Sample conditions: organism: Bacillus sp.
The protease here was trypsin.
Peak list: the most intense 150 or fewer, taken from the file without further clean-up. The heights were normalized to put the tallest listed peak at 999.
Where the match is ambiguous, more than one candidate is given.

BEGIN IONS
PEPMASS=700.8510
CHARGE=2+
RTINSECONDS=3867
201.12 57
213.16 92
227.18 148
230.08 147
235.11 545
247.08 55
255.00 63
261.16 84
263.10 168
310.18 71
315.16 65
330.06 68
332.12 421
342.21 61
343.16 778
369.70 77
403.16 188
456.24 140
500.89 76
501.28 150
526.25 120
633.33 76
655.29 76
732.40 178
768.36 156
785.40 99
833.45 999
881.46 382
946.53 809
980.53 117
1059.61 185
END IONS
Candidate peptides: {"DFSAVLLESEYK": "99%"}
Formula: C64H97N13O22; Monoisotopic mass: 1399.6871 Da; Cleavages seen: 7 of 11; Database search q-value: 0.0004; Observed mass: 1399.687 Da
Peak assignments:
a2: 235.11
b3-H2O: 332.12
y7: 881.46
b4-H2O: 403.16
b2: 263.10
y6: 768.36
y4: 526.25
y8: 980.53
b6: 633.33
y5: 655.29
y2: 310.18